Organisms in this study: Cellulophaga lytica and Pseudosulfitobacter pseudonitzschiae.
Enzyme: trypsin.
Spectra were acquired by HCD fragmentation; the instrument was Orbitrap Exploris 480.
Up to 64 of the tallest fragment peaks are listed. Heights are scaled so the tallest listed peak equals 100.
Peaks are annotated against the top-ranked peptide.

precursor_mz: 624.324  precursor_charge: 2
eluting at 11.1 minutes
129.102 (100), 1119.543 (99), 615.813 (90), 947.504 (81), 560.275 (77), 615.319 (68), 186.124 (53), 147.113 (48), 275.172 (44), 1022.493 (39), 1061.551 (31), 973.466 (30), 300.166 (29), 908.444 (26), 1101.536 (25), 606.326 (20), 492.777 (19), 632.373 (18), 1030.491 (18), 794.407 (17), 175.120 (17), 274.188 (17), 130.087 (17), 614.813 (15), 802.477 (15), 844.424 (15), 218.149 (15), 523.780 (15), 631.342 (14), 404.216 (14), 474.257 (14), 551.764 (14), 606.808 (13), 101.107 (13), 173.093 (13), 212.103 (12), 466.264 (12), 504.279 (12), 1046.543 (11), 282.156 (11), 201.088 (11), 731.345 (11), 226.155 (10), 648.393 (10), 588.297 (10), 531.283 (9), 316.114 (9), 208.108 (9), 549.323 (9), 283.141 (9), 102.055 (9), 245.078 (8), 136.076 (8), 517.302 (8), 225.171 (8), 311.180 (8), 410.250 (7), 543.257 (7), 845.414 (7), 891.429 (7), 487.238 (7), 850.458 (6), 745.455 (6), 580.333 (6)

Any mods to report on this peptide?
None to report.

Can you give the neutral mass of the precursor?
1246.633 Da, where the mass equals 2 times (m/z − 1.00728).

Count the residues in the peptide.
Number of residues: 11.

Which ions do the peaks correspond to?
ion	m/z
y1 +K	147.11
y2 +A	218.15
y3 +G	275.17
y4 +E	404.22
y5 +L	517.30
y6 +N	631.34
y7 +Y	794.41
y8 +N	908.44
y9 +N	1022.49
y10 +P	1119.54
y10++	560.28
b2 +KP	226.16
b6	731.35
b7 +L	844.42
b8 +E	973.47
b8++	487.24
b9 +G	1030.49
b10 +A	1101.54
y1-H2O	129.10
y1-NH3	130.09
y8-NH3	891.43
y10-NH3++	551.76
a1	101.11
precursor-H2O++	615.32
precursor-NH3++	615.81
int PN	212.10
imm. E	102.06
imm. Y	136.08

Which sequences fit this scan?
KPNNYNLEGAK (prob. 0.99)

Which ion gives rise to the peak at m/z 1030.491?
m/z 1030.491 corresponds to b9, i.e. the first 9 residues (KPNNYNLEG), charge 1+.

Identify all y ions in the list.
y1, y2, y3, y4, y5, y6, y7, y8, y9 and y10.

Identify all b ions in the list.
b2, b6, b7, b8, b9 and b10.

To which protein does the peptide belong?
Peptidase M23 (Celly_0022, F0RFB5, Cellulophaga lytica), residues 368 to 378.